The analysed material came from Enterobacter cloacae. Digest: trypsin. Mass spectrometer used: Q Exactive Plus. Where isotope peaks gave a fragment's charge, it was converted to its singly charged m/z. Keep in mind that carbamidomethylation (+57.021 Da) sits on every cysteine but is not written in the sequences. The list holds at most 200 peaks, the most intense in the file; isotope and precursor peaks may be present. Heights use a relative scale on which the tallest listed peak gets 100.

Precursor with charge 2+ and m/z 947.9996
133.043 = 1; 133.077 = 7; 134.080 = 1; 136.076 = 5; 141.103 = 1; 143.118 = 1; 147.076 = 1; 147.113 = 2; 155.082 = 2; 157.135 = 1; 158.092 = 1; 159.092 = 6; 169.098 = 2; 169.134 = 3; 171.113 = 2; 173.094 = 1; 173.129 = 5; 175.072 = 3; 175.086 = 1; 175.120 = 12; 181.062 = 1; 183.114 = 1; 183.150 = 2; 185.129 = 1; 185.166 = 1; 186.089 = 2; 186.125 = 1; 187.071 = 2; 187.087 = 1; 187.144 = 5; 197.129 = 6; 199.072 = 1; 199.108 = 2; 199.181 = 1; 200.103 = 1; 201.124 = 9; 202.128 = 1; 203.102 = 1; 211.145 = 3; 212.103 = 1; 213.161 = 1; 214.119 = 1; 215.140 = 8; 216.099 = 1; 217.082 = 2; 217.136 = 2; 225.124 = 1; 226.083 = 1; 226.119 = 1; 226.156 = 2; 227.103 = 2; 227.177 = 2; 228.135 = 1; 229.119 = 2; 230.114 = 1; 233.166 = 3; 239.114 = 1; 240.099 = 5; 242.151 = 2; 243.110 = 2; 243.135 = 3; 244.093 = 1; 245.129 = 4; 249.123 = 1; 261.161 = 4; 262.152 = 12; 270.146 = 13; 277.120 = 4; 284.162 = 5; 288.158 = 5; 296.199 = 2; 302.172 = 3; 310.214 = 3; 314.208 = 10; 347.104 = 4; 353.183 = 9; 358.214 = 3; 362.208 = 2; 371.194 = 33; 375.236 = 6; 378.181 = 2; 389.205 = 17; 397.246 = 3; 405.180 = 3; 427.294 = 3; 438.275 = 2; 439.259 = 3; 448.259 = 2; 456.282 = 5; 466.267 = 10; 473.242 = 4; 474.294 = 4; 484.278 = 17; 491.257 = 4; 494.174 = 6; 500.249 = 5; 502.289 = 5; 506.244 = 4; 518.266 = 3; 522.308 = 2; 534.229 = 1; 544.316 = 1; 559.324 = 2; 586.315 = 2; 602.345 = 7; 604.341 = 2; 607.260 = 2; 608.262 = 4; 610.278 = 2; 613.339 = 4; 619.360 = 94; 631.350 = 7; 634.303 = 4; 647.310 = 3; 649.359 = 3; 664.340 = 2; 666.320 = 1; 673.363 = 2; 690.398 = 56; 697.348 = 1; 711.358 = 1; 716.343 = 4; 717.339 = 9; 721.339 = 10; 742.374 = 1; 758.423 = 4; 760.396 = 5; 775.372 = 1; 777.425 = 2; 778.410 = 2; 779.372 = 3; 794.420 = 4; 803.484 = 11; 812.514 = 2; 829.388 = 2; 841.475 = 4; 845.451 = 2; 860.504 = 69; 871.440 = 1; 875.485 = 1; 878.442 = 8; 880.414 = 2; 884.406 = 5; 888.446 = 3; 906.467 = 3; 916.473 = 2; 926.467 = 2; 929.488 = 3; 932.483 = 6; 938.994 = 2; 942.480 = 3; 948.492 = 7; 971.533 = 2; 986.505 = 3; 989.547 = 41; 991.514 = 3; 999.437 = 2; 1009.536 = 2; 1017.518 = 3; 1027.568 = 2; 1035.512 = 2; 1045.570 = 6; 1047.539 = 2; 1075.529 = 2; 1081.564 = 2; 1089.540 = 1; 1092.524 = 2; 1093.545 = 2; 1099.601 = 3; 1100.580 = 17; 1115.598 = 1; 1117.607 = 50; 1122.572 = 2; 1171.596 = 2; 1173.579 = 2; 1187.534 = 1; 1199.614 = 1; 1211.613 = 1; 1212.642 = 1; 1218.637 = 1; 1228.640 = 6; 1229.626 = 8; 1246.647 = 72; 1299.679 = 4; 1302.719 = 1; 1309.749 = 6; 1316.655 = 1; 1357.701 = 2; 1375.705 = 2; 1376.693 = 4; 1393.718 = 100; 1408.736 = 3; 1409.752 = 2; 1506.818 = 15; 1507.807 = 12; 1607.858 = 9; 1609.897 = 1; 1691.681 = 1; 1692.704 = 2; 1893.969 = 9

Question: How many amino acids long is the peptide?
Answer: It has 17 residues.

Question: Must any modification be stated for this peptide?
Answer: No.

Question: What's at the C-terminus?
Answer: Arginine, i.e. R.

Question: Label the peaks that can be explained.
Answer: {"175.12": "y(1)", "262.15": "y(2)", "375.24": "y(3)", "522.31": "y(4)", "619.36": "y(5)", "690.40": "y(6)", "803.48": "y(7)", "860.50": "y(8)", "989.55": "y(9)", "1117.61": "y(10)", "1246.65": "y(11)", "1393.72": "y(12)", "1607.86": "y(14)", "175.07": "b(2)", "288.16": "b(3)", "389.21": "b(4)", "502.29": "b(5)", "649.36": "b(6)", "778.41": "b(7)", "906.47": "b(8)", "1035.51": "b(9)", "1092.52": "b(10)", "158.09": "y(1)-17", "358.21": "y(3)-17", "971.53": "y(9)-18", "1099.60": "y(10)-18", "1100.58": "y(10)-17", "1228.64": "y(11)-18", "1229.63": "y(11)-17", "1375.71": "y(12)-18", "1376.69": "y(12)-17", "270.15": "b(3)-18", "371.19": "b(4)-18", "484.28": "b(5)-18", "631.35": "b(6)-18", "760.40": "b(7)-18", "888.45": "b(8)-18", "147.08": "a(2)", "474.29": "a(5)", "938.99": "precursor-18(2+)", "141.10": "internal-AP-28", "143.12": "internal-GL-28", "157.14": "internal-LA-28", "169.10": "internal-AP", "171.11": "internal-GL", "173.13": "internal-SL-28", "183.11": "internal-SL-18", "185.13": "internal-LA", "187.07": "internal-EG", "187.14": "internal-LT-28", "197.13": "internal-LT-18", "201.12": "internal-SL", "215.14": "internal-LT", "217.14": "internal-PF-28", "233.17": "internal-LF-28", "242.15": "internal-GLA", "245.13": "internal-PF", "249.12": "internal-FE-28", "261.16": "internal-LF", "277.12": "internal-FE", "284.16": "internal-SLT-18", "302.17": "internal-SLT", "362.21": "internal-TLF", "405.18": "internal-FEQ", "491.26": "internal-TLFE", "518.27": "internal-LFEQ", "534.23": "internal-FEQE", "202.13": "internal-SL iso1", "1093.55": "b(10) iso1"}

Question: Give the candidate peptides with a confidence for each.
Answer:
  SSLTLFEQEGLAPFLSR | near certain, 99%

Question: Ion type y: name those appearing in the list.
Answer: y1, y2, y3, y4, y5, y6, y7, y8, y9, y10, y11, y12 and y14.